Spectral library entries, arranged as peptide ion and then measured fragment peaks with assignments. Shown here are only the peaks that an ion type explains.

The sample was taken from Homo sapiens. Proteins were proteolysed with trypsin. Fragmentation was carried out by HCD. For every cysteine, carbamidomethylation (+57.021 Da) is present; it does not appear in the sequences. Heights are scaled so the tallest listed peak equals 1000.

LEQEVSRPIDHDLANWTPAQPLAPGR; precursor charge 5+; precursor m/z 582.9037
101.071 : 223 [imm. Q]
102.055 : 27 [imm. E]
110.071 : 27 [imm. H]
141.102 : 122 [internal PA-CO]
159.091 : 274 [imm. W]
169.097 : 186 [internal PA]
175.119 : 57 [y1]
183.149 : 91 [internal PI-CO]
211.144 : 76 [internal PI]
215.139 : 128 [a2]
243.133 : 112 [b2]
282.181 : 25 [internal PLA]
297.155 : 332 [internal PAQ]
305.687 : 360 [y6^2]
312.166 : 61 [y3-NH3]
329.193 : 185 [y3]
400.229 : 253 [y4]
445.249 : 35 [y9-NH3^2]
453.762 : 24 [y9^2]
513.314 : 117 [y5]
573.290 : 49 [b15^3]
610.367 : 1000 [y6]
710.346 : 60 [b12^2]
721.397 : 48 [y7-NH3]
766.888 : 61 [b13^2]
802.408 : 82 [b14^2]
842.432 : 25 [b7]
859.428 : 283 [b15^2]
889.481 : 29 [y9-NH3]
906.513 : 39 [y9]
921.449 : 30 [y17-NH3^2]
952.467 : 94 [b16^2]
993.989 : 75 [b17-H2O^2]
1002.994 : 55 [b17^2]
Confidence in the match: very high, 99%

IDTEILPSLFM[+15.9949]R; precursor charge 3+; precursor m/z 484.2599
120.081 : 113 [imm. F]
157.098 : 79 [internal PS-CO]
167.082 : 66 [internal PS-H2O]
175.120 : 94 [y1]
185.092 : 132 [internal PS]
199.072 : 80 [internal DT-H2O]
199.181 : 272 [internal IL-CO]
201.124 : 110 [a2]
203.103 : 86 [internal TE-CO]
213.088 : 58 [internal TE-H2O]
215.140 : 70 [internal EI-CO]
217.083 : 98 [internal DT]
227.176 : 115 [internal IL]
229.119 : 235 [b2]
231.098 : 343 [internal TE]
243.134 : 106 [internal EI]
280.165 : 52 [internal LPS-H2O]
298.178 : 31 [internal LPS]
312.157 : 72 [b3-H2O]
322.156 : 60 [y2]
326.172 : 31 [y5-H2O^2]
328.115 : 280 [internal DTE-H2O]
330.168 : 139 [b3]
344.182 : 248 [internal TEI]
346.125 : 422 [internal DTE]
351.701 : 164 [y6-CH4SO^2]
383.700 : 592 [y6^2]
405.226 : 248 [y3-CH4SO]
431.215 : 104 [a4]
441.198 : 328 [b4-H2O]
457.266 : 56 [internal TEIL]
459.210 : 719 [b4]
469.225 : 321 [y3]
518.311 : 188 [y4-CH4SO]
544.297 : 157 [a5]
554.284 : 258 [b5-H2O]
572.294 : 257 [b5]
582.309 : 233 [y4]
605.343 : 505 [y5-CH4SO]
667.370 : 56 [b6-H2O]
669.340 : 452 [y5]
702.395 : 1000 [y6-CH4SO]
748.384 : 262 [y6-H2O]
766.394 : 793 [y6]
Confidence in the match: very high, 99%